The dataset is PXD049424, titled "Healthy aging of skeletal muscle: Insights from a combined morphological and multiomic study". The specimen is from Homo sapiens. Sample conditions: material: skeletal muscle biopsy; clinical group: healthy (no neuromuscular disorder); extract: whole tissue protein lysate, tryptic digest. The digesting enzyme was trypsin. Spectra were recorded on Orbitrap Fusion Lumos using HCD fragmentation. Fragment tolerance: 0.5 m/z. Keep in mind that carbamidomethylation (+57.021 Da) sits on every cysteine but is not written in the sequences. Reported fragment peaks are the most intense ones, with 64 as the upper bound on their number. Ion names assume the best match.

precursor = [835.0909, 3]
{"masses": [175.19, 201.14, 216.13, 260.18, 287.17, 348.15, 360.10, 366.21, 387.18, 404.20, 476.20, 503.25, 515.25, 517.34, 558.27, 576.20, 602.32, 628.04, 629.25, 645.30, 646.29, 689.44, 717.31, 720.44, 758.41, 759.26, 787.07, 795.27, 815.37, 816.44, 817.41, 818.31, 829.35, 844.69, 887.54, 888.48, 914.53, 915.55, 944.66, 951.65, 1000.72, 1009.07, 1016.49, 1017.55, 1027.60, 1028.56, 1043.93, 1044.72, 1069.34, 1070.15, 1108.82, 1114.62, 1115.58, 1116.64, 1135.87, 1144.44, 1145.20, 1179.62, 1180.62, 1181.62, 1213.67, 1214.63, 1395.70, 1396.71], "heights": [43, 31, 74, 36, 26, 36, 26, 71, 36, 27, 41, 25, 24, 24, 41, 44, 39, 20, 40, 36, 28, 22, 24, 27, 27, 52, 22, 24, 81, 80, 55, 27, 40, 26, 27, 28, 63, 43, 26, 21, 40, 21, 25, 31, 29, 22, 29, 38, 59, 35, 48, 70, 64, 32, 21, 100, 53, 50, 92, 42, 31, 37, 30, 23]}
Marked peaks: 175.19 [y(1)+], 201.14 [a(2)+], 348.15 [b(3)-H2O+], 366.21 [b(3)+], 387.18 [y(3)+], 503.25 [b(4)+], 515.25 [y(4)+], 602.32 [b(5)+], 629.25 [y(5)+], 645.30 [b(11)++], 689.44 [a(6)+], 717.31 [b(6)+], 795.27 [b(14)++], 815.37 [y(6)+], 844.69 [b(15)++], 914.53 [y(7)+], 915.55 [y(7)+ iso1], 1000.72 [y(17)++], 1027.60 [y(8)+], 1028.56 [y(8)+ iso1], 1069.34 [y(18)++], 1114.62 [y(9)+], 1213.67 [y(10)+]
Shortlist:
#1 DLHHVDVDKTEVSLVWNKPDR at M+1 (probable, 90%)
#2 TLDRSGDLGDMEPLKGTTPLMQK (outside chance, 5%)
Modifications: none
Chemical formula: C110H172N32O35
Backbone bonds with an ion: 13 of 20
Order not shown by the fragments: D1-H3, V7-E11, P19-D20